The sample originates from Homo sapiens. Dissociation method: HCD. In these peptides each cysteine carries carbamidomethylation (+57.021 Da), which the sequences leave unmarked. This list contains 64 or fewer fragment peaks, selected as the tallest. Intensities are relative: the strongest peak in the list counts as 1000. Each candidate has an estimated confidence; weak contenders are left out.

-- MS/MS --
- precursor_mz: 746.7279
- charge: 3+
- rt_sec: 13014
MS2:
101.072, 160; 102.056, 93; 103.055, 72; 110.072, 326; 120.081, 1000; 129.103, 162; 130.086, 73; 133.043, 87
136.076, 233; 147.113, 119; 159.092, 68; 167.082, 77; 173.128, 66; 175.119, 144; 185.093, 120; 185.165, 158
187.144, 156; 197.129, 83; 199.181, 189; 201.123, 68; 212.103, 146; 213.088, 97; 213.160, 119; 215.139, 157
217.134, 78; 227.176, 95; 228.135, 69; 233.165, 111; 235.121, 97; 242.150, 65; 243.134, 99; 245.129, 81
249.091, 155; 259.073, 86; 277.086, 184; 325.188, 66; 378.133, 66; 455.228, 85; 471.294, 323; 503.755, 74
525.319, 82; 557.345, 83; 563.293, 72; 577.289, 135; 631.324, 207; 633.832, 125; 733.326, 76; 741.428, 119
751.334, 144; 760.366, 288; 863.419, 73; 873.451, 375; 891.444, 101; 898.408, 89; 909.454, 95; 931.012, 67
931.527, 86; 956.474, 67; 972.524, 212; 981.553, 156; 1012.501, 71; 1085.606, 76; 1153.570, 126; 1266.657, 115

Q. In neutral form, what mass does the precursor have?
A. Computed: 2237.162 Da. Method: (m/z − 1.00728) × 3.

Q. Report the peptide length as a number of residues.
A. 18 residues.

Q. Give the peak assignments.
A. 120.081 immonium F; 873.451 y7; 471.294 y4; 760.366 y6; 136.076 immonium Y; 972.524 y8; 631.324 y5; 277.086 b2; 129.103 y1-H2O; 185.165 internal LV-CO; 215.139 internal TL; 981.553 y16^2; 187.144 internal TL-CO; 249.091 a2; 212.103 internal PN; 577.289 b9^2; 1153.570 b9; 633.832 b10^2; 213.160 internal LV; 147.113 y1; 1266.657 b10; 891.444 b7-H2O; 243.134 internal LE; 213.088 b2-CH4SO; 909.454 b7; 102.056 immonium E; 133.043 immonium C(cam); 259.073 b2-H2O; 455.228 b7^2; 197.129 internal VP; 245.129 internal PF; 217.134 internal PF-CO; 1085.606 y9; 503.755 b8^2; 130.086 y1-NH3; 228.135 internal NL; 325.188 internal PNL; 378.133 b3

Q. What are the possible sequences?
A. M(ox)ETLYRVPFLVLECPNLK [very high]

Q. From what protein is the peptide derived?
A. Oligosaccharyltransferase complex subunit OSTC (OSTC, Q9NRP0), residues 1 to 18.